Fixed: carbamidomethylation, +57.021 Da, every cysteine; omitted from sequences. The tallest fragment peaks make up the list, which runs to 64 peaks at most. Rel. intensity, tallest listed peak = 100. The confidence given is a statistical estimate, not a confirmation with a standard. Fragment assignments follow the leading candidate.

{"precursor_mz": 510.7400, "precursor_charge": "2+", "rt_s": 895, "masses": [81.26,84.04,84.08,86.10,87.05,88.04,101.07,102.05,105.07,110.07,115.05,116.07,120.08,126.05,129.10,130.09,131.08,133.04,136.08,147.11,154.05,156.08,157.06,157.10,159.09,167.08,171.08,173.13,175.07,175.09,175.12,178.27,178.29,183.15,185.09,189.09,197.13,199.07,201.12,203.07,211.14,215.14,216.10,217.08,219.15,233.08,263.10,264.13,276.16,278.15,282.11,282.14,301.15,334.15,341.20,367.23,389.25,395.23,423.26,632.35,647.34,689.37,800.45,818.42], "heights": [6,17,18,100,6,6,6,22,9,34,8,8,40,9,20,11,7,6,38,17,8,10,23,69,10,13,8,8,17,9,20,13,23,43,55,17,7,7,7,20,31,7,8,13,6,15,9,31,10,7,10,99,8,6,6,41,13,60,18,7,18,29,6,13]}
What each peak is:
175.12 → y1 +R
276.16 → y2 +T
389.25 → y3 +L
632.35 → y5 +GW
689.37 → y6 +G
818.42 → y7 +E
203.07 → b2 +SD
175.07 → a2
84.04 → immonium E-H2O
86.10 → immonium L/I
88.04 → immonium D
102.05 → immonium E
159.09 → immonium W
Candidate: SDEGGWLTR
ID confidence: 0.85
Also possible: none close
Modified residues: none
Monoisotopic mass: 1019.4672 Da
Precursor error: -1.7 ppm
From protein: Sequestosome-1 (SQSTM1, Q13501)
Protein's organism: Homo sapiens
Measured neutral mass: 1019.465 Da

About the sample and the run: The specimen is from Homo sapiens. Experimental condition: material: conditioned medium; strain: follower subpopulation. Proteins were digested with trypsin. MS instrument: Thermo Orbitrap Fusion Lumos Tribrid | fragmentation: HCD.